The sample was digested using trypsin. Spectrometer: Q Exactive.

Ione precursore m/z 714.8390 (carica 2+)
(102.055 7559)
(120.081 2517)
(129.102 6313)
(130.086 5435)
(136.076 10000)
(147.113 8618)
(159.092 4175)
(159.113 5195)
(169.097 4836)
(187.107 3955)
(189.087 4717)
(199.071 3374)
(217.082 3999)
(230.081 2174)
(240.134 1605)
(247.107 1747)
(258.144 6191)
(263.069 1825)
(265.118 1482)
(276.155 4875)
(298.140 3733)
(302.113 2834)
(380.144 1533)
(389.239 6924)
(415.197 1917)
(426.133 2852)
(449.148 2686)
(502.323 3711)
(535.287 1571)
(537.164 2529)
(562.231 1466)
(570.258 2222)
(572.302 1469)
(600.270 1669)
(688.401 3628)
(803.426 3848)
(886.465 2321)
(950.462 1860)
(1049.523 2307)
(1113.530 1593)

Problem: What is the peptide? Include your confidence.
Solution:
  VSEYM[Oxidation]DWILEK (near certain, 99%)

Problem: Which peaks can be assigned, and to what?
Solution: 102.055 [Imm-E], 129.102 [y1-H2O], 130.086 [y1-NH3], 136.076 [Imm-Y], 147.113 [y1], 159.092 [Imm-W], 159.113 [a2], 169.097 [b2-H2O], 187.107 [b2], 189.087 [internal SE-CO], 199.071 [internal SE-H2O], 217.082 [internal SE], 258.144 [y2-H2O], 263.069 [internal M[Oxidation]D], 276.155 [y2], 298.140 [b3-H2O], 302.113 [internal DW], 380.144 [internal SEY], 389.239 [y3], 415.197 [internal DWI], 426.133 [internal YM[Oxidation]D], 449.148 [internal M[Oxidation]DW], 502.323 [y4], 562.231 [internal M[Oxidation]DWI], 688.401 [y5], 803.426 [y6], 886.465 [y7-CH4SO], 950.462 [y7], 1049.523 [y8-CH4SO], 1113.530 [y8]

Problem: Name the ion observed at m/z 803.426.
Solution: The ion observed at m/z 803.426 is y6. It represents the last 6 residues (DWILEK), charge 1+.

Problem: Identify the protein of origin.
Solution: Plasma kallikrein (Klkb1, P26262), residues 614 to 624.

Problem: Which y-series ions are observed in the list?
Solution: y1, y2, y3, y4, y5, y6, y7 and y8.